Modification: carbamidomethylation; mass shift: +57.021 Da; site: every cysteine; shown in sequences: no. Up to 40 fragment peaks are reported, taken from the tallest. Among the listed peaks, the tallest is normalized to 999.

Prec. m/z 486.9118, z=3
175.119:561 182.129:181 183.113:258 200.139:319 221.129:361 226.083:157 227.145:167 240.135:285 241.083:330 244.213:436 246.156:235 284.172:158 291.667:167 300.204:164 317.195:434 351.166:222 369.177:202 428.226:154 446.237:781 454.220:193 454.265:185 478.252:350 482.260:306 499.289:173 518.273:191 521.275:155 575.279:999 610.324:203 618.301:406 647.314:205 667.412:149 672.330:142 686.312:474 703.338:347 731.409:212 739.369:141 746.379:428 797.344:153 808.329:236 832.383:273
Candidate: QKEIQEQEEAAR 99%
Mods: none; Molecular formula: C59H99N19O24; Precursor mass error: +1.7 ppm; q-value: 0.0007; Protein match: C2 NT-type domain-containing protein (EHI_169670, C4M8U8); Residues: 216-227; Precursor neutral mass: 1457.714 Da; Order not shown by the fragments: Q1-I4
Marked peaks:
y1: 175.119
y2: 246.156
y3: 317.195
y4: 446.237
y5: 575.279
y6: 703.338
y7: 832.383
b4: 499.289
y4-H2O: 428.226
y6-NH3: 686.312
b2-NH3: 240.135
b3-NH3: 369.177
b4-NH3: 482.260
b5-NH3: 610.324
b6-NH3: 739.369

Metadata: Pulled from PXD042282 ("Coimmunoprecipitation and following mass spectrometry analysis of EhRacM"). The sample was prepared from Entamoeba histolytica HM-1:IMSS. The sample: strain: HM-1:IMSS; material: trophozoites; genotype: empty vector (pEhEx-HA mock); treatment: DSP crosslinking; medium: BIS medium; extract: anti-HA co-immunoprecipitation eluate. Enzymatic digestion was performed using trypsin. Instrument for these spectra: Orbitrap Fusion Lumos.